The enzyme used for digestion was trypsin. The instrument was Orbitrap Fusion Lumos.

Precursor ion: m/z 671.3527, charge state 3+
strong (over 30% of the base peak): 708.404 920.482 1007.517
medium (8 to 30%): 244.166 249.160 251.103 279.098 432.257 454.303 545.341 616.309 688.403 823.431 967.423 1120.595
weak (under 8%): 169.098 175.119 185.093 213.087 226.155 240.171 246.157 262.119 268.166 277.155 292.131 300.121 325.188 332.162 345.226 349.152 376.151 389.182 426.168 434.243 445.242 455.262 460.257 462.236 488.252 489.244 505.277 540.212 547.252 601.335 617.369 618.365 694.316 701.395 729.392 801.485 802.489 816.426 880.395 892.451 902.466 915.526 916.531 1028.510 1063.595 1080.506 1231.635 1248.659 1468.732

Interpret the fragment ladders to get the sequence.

The precursor's neutral mass is 2011.036 Da, given m/z 671.3527 and charge 3+.

y ladder from the C-terminus, baseline water + proton = 19.018:
y1 175.119: +156.101 = R
y2 246.157: +71.038 = A
y3 345.226: +99.069 = V
y4 432.257: +87.031 = S
y5 545.341: +113.084 = L/I
y6 708.404: +163.063 = Y
y7 823.431: +115.027 = D
y8 920.482: +97.051 = P
y9 1007.517: +87.035 = S
y10 1120.595: +113.078 = L/I
y11 1248.659: +128.064 = Q
y13 1468.732: +220.073 = tentatively G + Y, order unknown
The gap from the last y ion to the whole peptide (MH+) is 543.31, which corresponds to an unresolved gap

Series: b; read from: N-terminus; start: a proton (1.007):
b2 277.155: +276.148 = tentatively L/I + Y, order unknown
b4 445.242: +168.087 = tentatively A + P, order unknown
b? 601.335: +156.093 = tentatively R, or G + V, order unknown
b? 892.451: +291.116 = tentatively Q + Y, order unknown

Joining the ladders at b 445.242 and y 1468.732: 99.08 = V
Joining the ladders at b 601.335 and y 1468.732: 57.02 = G
Joining the ladders at b 601.335 and y 1248.659: 163.06 = Y

So far the sequence reads [gap 276.148][gap 168.087]VGYQLSPDYLSVAR, with masses in place of the unread parts. Any L could be I.

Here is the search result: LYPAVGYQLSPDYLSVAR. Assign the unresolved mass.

- LY: calculated 276.147, observed 276.148
- PA: calculated 168.090, observed 168.087
Whole peptide: calculated 2011.041 Da, measured 2011.036.

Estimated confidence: almost certain, 99%
Peak assignments: y1 at 175.119, y2 at 246.157, y3 at 345.226, y4 at 432.257, y5 at 545.341, y6 at 708.404, y7 at 823.431, y8 at 920.482, y9 at 1007.517, y10 at 1120.595, y11 at 1248.659, y13 at 1468.732, b2 at 277.155, b4 at 445.242, b6 at 601.335, b8 at 892.451, y8-H2O at 902.466, y11-NH3 at 1231.635, a2 at 249.160, PA internal at 169.098, SP internal at 185.093, PD internal at 213.087, DY-CO internal at 251.103, PAV internal at 268.166, DY internal at 279.098, YQ internal at 292.131, SPD internal at 300.121, PAVG internal at 325.188, YPA internal at 332.162, GYQ internal at 349.152, PDY internal at 376.151, GYQL internal at 462.236, PAVGY internal at 488.252, PAVGYQ internal at 616.309